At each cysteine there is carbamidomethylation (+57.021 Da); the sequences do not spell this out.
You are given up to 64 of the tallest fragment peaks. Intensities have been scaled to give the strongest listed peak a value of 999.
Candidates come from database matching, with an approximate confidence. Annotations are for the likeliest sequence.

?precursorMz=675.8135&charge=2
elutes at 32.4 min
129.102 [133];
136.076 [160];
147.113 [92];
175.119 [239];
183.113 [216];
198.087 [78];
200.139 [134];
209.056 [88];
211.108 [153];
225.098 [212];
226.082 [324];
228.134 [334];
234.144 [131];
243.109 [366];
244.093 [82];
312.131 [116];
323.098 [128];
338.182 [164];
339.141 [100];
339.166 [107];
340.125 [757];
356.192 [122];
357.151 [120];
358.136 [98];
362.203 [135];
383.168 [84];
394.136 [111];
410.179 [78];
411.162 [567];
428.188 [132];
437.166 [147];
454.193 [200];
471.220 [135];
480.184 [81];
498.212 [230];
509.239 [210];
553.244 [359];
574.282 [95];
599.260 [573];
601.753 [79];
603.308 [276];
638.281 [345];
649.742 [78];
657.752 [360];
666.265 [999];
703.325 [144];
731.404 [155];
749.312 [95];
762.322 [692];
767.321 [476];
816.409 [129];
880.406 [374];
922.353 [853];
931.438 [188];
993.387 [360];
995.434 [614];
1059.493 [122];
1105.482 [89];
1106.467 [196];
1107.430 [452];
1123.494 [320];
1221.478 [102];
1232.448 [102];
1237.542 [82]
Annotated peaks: y1-H2O+ at 129.102, y1+ at 147.113, a2+ at 200.139, b2-NH3+ at 211.108, b2+ at 228.134, y2+ at 234.144, b3-H2O+ at 338.182, b3-NH3+ at 339.166, b3+ at 356.192, NQD internal at 358.136, y3+ at 362.203, b4-NH3+ at 454.193, b4+ at 471.220, y4+ at 509.239, y9-H2O++ at 553.244, y5-CH4SO+ at 574.282, y5+ at 638.281, y6-CH4SO+ at 703.325, y6-H2O+ at 749.312, y6+ at 767.321, y7-CH4SO+ at 816.409, y7+ at 880.406, y8-CH4SO+ at 931.438, y8+ at 995.434, y9-CH4SO+ at 1059.493, y9-H2O+ at 1105.482, y9-NH3+ at 1106.467, y9+ at 1123.494, y10+ at 1237.542
Putative peptide: LNQDLEEM(+15.99)QSK (prob. 0.99)
Modified residues: oxidation on M8
Elemental formula: C54H91N15O23S
Explained intensity: 38%
Bonds covered: 10 of 10
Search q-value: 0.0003
From protein: Septin (CDC12, A0A1D8PCY5)
Protein's organism: Candida albicans
Stretches of unproven order: none

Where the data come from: The material is from Candida albicans. The sample: strain: SC5314; material: biofilm-derived extracellular vesicles; medium: RPMI 1640 with HEPES; time: 48 h biofilm growth. Proteins were proteolysed with trypsin. These spectra were measured on Q Exactive HF.